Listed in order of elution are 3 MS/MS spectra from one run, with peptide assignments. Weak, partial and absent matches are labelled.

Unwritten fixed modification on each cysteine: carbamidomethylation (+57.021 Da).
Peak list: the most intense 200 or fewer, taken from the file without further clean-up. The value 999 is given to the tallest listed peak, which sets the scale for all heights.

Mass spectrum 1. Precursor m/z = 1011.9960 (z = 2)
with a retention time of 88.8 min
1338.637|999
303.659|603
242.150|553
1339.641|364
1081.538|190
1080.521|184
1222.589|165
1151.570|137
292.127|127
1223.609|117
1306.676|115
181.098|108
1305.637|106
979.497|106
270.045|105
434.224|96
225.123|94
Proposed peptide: LQVGDTAPDFSLTDTDLSK - 60% or other - 40%
Measured neutral mass: 2021.977 Da
What each peak is: 225.123: b2-NH3+, 242.150: b2+, 979.497: y9+, 1338.637: y12+, 1339.641: y12+ iso1

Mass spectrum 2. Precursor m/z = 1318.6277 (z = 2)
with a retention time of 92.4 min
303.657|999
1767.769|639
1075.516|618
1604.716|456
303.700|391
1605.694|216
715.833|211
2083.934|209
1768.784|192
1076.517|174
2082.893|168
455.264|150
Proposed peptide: AAGIAAVDTVYSDVNNPEGFQNEVR - 60% or other - 40%
Measured neutral mass: 2635.241 Da
What each peak is: 455.264: b6+, 1075.516: y9+, 1076.517: y9+ iso1, 1604.716: y14+, 1767.769: y15+, 1768.784: y15+ iso1

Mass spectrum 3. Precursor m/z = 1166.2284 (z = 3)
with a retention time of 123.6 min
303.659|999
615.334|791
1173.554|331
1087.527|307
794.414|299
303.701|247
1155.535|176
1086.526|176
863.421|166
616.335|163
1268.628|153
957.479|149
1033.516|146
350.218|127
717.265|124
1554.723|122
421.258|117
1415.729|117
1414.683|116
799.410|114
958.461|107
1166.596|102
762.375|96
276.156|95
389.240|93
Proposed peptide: VLHALEMYESLQASIEEGDSNFGITM[Oxidation]PEIEK - 90%
Theoretical neutral mass: 3495.6426 Da
Bond coverage: 13 of 30
From protein: Septation ring formation regulator EzrA (ezrA, Q8DTQ3)
Measured neutral mass: 3495.663 Da
What each peak is: 276.156: y2+, 350.218: b3+, 389.240: y3+, 421.258: b4+, 615.334: y5+, 616.335: y5+ iso1, 762.375: y6+, 794.414: b7+, 863.421: y7+, 957.479: b8+, 1033.516: y9+, 1086.526: b9+, 1155.535: b10-H2O+, 1173.554: b10+, 1268.628: b11-H2O+, 1414.683: b12+, 1554.723: b28++

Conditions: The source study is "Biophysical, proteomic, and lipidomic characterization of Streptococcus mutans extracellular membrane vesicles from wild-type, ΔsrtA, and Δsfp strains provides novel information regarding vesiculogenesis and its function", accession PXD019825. Sample: Streptococcus mutans serotype C. Sample details: material: cytoplasmic membrane; medium: Terleckyj defined medium; genotype: wild type. enzyme=trypsin. For these measurements the instrument was Q Exactive HF.